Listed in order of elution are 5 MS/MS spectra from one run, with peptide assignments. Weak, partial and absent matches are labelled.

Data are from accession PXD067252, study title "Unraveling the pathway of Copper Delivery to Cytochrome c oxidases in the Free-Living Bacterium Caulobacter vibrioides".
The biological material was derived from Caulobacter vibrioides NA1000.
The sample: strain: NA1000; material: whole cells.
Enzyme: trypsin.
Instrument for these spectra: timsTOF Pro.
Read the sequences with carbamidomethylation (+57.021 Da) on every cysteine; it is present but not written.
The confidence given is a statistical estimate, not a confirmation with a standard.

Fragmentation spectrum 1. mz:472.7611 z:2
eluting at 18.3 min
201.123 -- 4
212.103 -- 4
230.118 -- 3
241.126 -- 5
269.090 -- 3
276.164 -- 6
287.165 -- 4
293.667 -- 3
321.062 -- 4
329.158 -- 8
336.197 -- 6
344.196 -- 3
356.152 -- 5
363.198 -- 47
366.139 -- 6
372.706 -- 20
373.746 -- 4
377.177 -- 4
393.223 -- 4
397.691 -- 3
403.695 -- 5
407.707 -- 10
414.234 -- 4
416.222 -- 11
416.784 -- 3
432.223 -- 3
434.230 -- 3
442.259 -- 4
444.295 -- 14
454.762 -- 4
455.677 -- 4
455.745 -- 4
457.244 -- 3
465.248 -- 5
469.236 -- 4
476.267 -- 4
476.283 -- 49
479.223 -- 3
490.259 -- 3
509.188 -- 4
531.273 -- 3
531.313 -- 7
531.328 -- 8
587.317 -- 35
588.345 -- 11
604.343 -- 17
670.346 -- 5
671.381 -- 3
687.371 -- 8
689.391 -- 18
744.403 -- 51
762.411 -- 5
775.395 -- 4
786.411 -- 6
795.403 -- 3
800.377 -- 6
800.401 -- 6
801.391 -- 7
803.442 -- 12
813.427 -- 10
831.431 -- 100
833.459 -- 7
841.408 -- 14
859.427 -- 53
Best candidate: LSGT[-18.0106]QISTR
Chance of being right: 0.90
Share of listed intensity explained: 56%
Source protein: Phenylalanine--tRNA ligase beta subunit (pheT, Q9A9E5)
Annotation:
201.123 -- 4 <b2>
212.103 -- 4 <internal-T[-18.0106]Q>
230.118 -- 3 <n/a>
241.126 -- 5 <n/a>
269.090 -- 3 <n/a>
276.164 -- 6 <y2>
287.165 -- 4 <n/a>
293.667 -- 3 <y5-H2O^2+>
321.062 -- 4 <n/a>
329.158 -- 8 <n/a>
336.197 -- 6 <n/a>
344.196 -- 3 <y6^2+>
356.152 -- 5 <n/a>
363.198 -- 47 <y3>
366.139 -- 6 <n/a>
372.706 -- 20 <y7^2+>
373.746 -- 4 <n/a>
377.177 -- 4 <n/a>
393.223 -- 4 <n/a>
397.691 -- 3 <n/a>
403.695 -- 5 <n/a>
407.707 -- 10 <y8-NH3^2+>
414.234 -- 4 <n/a>
416.222 -- 11 <y8^2+>
416.784 -- 3 <n/a>
432.223 -- 3 <n/a>
434.230 -- 3 <n/a>
442.259 -- 4 <n/a>
444.295 -- 14 <n/a>
454.762 -- 4 <n/a>
455.677 -- 4 <n/a>
455.745 -- 4 <n/a>
457.244 -- 3 <n/a>
465.248 -- 5 <n/a>
469.236 -- 4 <b5>
476.267 -- 4 <n/a>
476.283 -- 49 <y4>
479.223 -- 3 <n/a>
490.259 -- 3 <n/a>
509.188 -- 4 <n/a>
531.273 -- 3 <n/a>
531.313 -- 7 <n/a>
531.328 -- 8 <n/a>
587.317 -- 35 <y5-NH3>
588.345 -- 11 <n/a>
604.343 -- 17 <y5>
670.346 -- 5 <y6-NH3>
671.381 -- 3 <n/a>
687.371 -- 8 <y6>
689.391 -- 18 <n/a>
744.403 -- 51 <y7>
762.411 -- 5 <n/a>
775.395 -- 4 <n/a>
786.411 -- 6 <n/a>
795.403 -- 3 <n/a>
800.377 -- 6 <n/a>
800.401 -- 6 <n/a>
801.391 -- 7 <n/a>
803.442 -- 12 <n/a>
813.427 -- 10 <y8-H2O>
831.431 -- 100 <y8>
833.459 -- 7 <n/a>
841.408 -- 14 <n/a>
859.427 -- 53 <n/a>

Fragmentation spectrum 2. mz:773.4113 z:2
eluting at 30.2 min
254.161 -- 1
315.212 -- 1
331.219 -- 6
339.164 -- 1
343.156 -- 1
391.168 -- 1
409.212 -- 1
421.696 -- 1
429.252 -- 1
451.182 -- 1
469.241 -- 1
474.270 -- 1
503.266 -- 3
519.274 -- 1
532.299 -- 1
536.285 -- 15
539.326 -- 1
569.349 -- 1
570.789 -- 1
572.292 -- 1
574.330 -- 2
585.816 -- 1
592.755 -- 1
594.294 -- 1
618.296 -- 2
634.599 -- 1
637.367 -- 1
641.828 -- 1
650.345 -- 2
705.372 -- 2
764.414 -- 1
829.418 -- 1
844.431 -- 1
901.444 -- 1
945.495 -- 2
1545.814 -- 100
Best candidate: FVLN[+0.9840]GAVVQNGDRR
Chance of being right: 0.55
Next best: FVLNGAVVQN[+0.9840]GDRR, 0.30; something unlisted, 0.15
These differ only in where the modification sits.
Source protein: Probable flagellum biosynthesis repressor protein FlbT (flbT, B8H5S2)
Annotation for the first candidate:
254.161 -- 1 <n/a>
315.212 -- 1 <n/a>
331.219 -- 6 <y2>
339.164 -- 1 <n/a>
343.156 -- 1 <n/a>
391.168 -- 1 <n/a>
409.212 -- 1 <n/a>
421.696 -- 1 <n/a>
429.252 -- 1 <n/a>
451.182 -- 1 <n/a>
469.241 -- 1 <n/a>
474.270 -- 1 <n/a>
503.266 -- 3 <y4>
519.274 -- 1 <n/a>
532.299 -- 1 <n/a>
536.285 -- 15 <y10^2+>
539.326 -- 1 <n/a>
569.349 -- 1 <n/a>
570.789 -- 1 <n/a>
572.292 -- 1 <n/a>
574.330 -- 2 <n/a>
585.816 -- 1 <n/a>
592.755 -- 1 <n/a>
594.294 -- 1 <n/a>
618.296 -- 2 <n/a>
634.599 -- 1 <n/a>
637.367 -- 1 <n/a>
641.828 -- 1 <y12-NH3^2+>
650.345 -- 2 <y12^2+>
705.372 -- 2 <n/a>
764.414 -- 1 <precursor-H2O^2+>
829.418 -- 1 <n/a>
844.431 -- 1 <y7>
901.444 -- 1 <n/a>
945.495 -- 2 <n/a>
1545.814 -- 100 <precursor>

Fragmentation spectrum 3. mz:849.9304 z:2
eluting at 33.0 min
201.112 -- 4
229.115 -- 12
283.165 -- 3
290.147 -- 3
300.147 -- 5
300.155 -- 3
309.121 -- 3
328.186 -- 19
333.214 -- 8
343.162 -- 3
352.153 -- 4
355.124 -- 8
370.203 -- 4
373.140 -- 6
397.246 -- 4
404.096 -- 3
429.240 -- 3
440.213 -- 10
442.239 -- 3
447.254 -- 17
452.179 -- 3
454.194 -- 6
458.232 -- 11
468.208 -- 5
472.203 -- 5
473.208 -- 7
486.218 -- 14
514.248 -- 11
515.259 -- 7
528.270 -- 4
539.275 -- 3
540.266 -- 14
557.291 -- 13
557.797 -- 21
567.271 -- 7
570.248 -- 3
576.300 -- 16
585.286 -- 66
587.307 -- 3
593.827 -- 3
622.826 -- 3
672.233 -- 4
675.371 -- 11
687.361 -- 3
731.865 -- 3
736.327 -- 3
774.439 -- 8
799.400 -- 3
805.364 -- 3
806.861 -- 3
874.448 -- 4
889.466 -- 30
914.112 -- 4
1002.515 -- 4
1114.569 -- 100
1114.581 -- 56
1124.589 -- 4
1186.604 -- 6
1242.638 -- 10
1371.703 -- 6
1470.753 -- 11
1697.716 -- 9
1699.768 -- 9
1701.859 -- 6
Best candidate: DLVEGAPQN[+0.9840]VVENVSK
Chance of being right: 0.98
Share of listed intensity explained: 58%
Source protein: Large ribosomal subunit protein bL12 (rplL, B8GZW2)
Annotation:
201.112 -- 4 <n/a>
229.115 -- 12 <b2>
283.165 -- 3 <n/a>
290.147 -- 3 <n/a>
300.147 -- 5 <n/a>
300.155 -- 3 <n/a>
309.121 -- 3 <n/a>
328.186 -- 19 <b3>
333.214 -- 8 <y3>
343.162 -- 3 <internal-QN[+0.9840]V>
352.153 -- 4 <n/a>
355.124 -- 8 <n/a>
370.203 -- 4 <n/a>
373.140 -- 6 <n/a>
397.246 -- 4 <n/a>
404.096 -- 3 <n/a>
429.240 -- 3 <y4-H2O>
440.213 -- 10 <internal-PQN[+0.9840]V>
442.239 -- 3 <n/a>
447.254 -- 17 <y4>
452.179 -- 3 <n/a>
454.194 -- 6 <n/a>
458.232 -- 11 <n/a>
468.208 -- 5 <n/a>
472.203 -- 5 <n/a>
473.208 -- 7 <n/a>
486.218 -- 14 <n/a>
514.248 -- 11 <b5>
515.259 -- 7 <n/a>
528.270 -- 4 <n/a>
539.275 -- 3 <n/a>
540.266 -- 14 <n/a>
557.291 -- 13 <a6>
557.797 -- 21 <y10^2+>
567.271 -- 7 <b6-H2O>
570.248 -- 3 <n/a>
576.300 -- 16 <y5>
585.286 -- 66 <b6>
587.307 -- 3 <n/a>
593.827 -- 3 <n/a>
622.826 -- 3 <n/a>
672.233 -- 4 <n/a>
675.371 -- 11 <y6>
687.361 -- 3 <n/a>
731.865 -- 3 <n/a>
736.327 -- 3 <n/a>
774.439 -- 8 <y7>
799.400 -- 3 <n/a>
805.364 -- 3 <n/a>
806.861 -- 3 <n/a>
874.448 -- 4 <n/a>
889.466 -- 30 <y8>
914.112 -- 4 <n/a>
1002.515 -- 4 <n/a>
1114.569 -- 100 <y10>
1114.581 -- 56 <n/a>
1124.589 -- 4 <n/a>
1186.604 -- 6 <n/a>
1242.638 -- 10 <y12>
1371.703 -- 6 <n/a>
1470.753 -- 11 <y14>
1697.716 -- 9 <n/a>
1699.768 -- 9 <n/a>
1701.859 -- 6 <n/a>

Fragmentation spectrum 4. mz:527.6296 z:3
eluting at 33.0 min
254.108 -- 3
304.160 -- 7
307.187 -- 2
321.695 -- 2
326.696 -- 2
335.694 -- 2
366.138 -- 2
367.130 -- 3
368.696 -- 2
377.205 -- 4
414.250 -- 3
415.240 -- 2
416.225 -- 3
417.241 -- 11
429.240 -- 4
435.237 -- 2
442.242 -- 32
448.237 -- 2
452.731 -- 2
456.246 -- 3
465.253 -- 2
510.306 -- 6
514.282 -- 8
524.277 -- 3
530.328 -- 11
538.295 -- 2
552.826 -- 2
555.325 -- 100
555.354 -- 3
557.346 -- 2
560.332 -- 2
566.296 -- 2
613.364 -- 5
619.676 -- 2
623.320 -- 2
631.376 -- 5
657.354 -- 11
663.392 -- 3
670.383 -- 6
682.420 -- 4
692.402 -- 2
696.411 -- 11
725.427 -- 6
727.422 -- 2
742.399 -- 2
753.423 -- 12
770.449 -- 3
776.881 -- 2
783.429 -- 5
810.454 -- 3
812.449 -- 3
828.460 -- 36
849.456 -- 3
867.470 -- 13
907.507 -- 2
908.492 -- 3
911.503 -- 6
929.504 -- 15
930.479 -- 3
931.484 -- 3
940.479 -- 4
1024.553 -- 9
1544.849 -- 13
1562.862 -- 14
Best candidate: RVEGLPTNT[-18.0106]TLLER
Chance of being right: 0.60
Next best: RVEGLPTNTT[-18.0106]LLER, 0.30
These differ only in where the modification sits.
Source protein: NAD-specific glutamate dehydrogenase GdhZ (gdhZ, A0A0H3C571)
Annotation for the first candidate:
254.108 -- 3 <n/a>
304.160 -- 7 <y2>
307.187 -- 2 <y5-H2O^2+>
321.695 -- 2 <n/a>
326.696 -- 2 <b6^2+>
335.694 -- 2 <n/a>
366.138 -- 2 <n/a>
367.130 -- 3 <n/a>
368.696 -- 2 <b7-NH3^2+>
377.205 -- 4 <n/a>
414.250 -- 3 <n/a>
415.240 -- 2 <n/a>
416.225 -- 3 <n/a>
417.241 -- 11 <y3>
429.240 -- 4 <n/a>
435.237 -- 2 <n/a>
442.242 -- 32 <b4>
448.237 -- 2 <n/a>
452.731 -- 2 <n/a>
456.246 -- 3 <y8-H2O^2+>
465.253 -- 2 <y8^2+>
510.306 -- 6 <n/a>
514.282 -- 8 <n/a>
524.277 -- 3 <n/a>
530.328 -- 11 <y4>
538.295 -- 2 <b5-NH3>
552.826 -- 2 <n/a>
555.325 -- 100 <b5>
555.354 -- 3 <n/a>
557.346 -- 2 <n/a>
560.332 -- 2 <n/a>
566.296 -- 2 <n/a>
613.364 -- 5 <y5-H2O>
619.676 -- 2 <n/a>
623.320 -- 2 <n/a>
631.376 -- 5 <y5>
657.354 -- 11 <n/a>
663.392 -- 3 <n/a>
670.383 -- 6 <n/a>
682.420 -- 4 <n/a>
692.402 -- 2 <n/a>
696.411 -- 11 <y6-H2O>
725.427 -- 6 <a7>
727.422 -- 2 <n/a>
742.399 -- 2 <n/a>
753.423 -- 12 <b7>
770.449 -- 3 <n/a>
776.881 -- 2 <n/a>
783.429 -- 5 <n/a>
810.454 -- 3 <y7-H2O>
812.449 -- 3 <n/a>
828.460 -- 36 <y7>
849.456 -- 3 <b8-H2O>
867.470 -- 13 <b8>
907.507 -- 2 <n/a>
908.492 -- 3 <n/a>
911.503 -- 6 <y8-H2O>
929.504 -- 15 <y8>
930.479 -- 3 <n/a>
931.484 -- 3 <n/a>
940.479 -- 4 <n/a>
1024.553 -- 9 <n/a>
1544.849 -- 13 <n/a>
1562.862 -- 14 <n/a>

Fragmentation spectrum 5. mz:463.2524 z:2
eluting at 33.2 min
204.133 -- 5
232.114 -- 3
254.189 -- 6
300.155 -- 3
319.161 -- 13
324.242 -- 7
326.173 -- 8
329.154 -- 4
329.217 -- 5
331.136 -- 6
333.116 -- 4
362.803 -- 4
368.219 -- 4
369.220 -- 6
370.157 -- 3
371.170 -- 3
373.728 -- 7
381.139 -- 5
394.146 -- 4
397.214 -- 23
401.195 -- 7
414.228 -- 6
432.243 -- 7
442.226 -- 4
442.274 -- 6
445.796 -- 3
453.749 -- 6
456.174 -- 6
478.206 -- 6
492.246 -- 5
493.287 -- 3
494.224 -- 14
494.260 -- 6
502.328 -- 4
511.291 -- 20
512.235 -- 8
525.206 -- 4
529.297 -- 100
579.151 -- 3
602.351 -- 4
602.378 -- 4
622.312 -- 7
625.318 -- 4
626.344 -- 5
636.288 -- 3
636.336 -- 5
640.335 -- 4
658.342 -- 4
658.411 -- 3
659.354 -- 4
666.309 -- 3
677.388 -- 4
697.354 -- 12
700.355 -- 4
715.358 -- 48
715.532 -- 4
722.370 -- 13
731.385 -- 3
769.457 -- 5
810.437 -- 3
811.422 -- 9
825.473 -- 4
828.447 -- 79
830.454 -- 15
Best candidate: PLGEPIDGK
Chance of being right: 0.99
Share of listed intensity explained: 61%
Source protein: ATP synthase subunit alpha (atpA, B8H5I2)
Annotation:
204.133 -- 5 <y2>
232.114 -- 3 <n/a>
254.189 -- 6 <n/a>
300.155 -- 3 <internal-LGE>
319.161 -- 13 <y3>
324.242 -- 7 <n/a>
326.173 -- 8 <internal-PID>
329.154 -- 4 <n/a>
329.217 -- 5 <n/a>
331.136 -- 6 <n/a>
333.116 -- 4 <n/a>
362.803 -- 4 <n/a>
368.219 -- 4 <n/a>
369.220 -- 6 <n/a>
370.157 -- 3 <n/a>
371.170 -- 3 <n/a>
373.728 -- 7 <n/a>
381.139 -- 5 <n/a>
394.146 -- 4 <n/a>
397.214 -- 23 <b4>
401.195 -- 7 <n/a>
414.228 -- 6 <y4-H2O>
432.243 -- 7 <y4>
442.226 -- 4 <n/a>
442.274 -- 6 <n/a>
445.796 -- 3 <n/a>
453.749 -- 6 <n/a>
456.174 -- 6 <n/a>
478.206 -- 6 <n/a>
492.246 -- 5 <n/a>
493.287 -- 3 <n/a>
494.224 -- 14 <n/a>
494.260 -- 6 <b5>
502.328 -- 4 <n/a>
511.291 -- 20 <y5-H2O>
512.235 -- 8 <n/a>
525.206 -- 4 <n/a>
529.297 -- 100 <y5>
579.151 -- 3 <n/a>
602.351 -- 4 <n/a>
602.378 -- 4 <n/a>
622.312 -- 7 <n/a>
625.318 -- 4 <n/a>
626.344 -- 5 <n/a>
636.288 -- 3 <n/a>
636.336 -- 5 <n/a>
640.335 -- 4 <y6-H2O>
658.342 -- 4 <y6>
658.411 -- 3 <n/a>
659.354 -- 4 <n/a>
666.309 -- 3 <n/a>
677.388 -- 4 <n/a>
697.354 -- 12 <y7-H2O>
700.355 -- 4 <n/a>
715.358 -- 48 <y7>
715.532 -- 4 <n/a>
722.370 -- 13 <b7>
731.385 -- 3 <n/a>
769.457 -- 5 <n/a>
810.437 -- 3 <y8-H2O>
811.422 -- 9 <y8-NH3>
825.473 -- 4 <n/a>
828.447 -- 79 <y8>
830.454 -- 15 <n/a>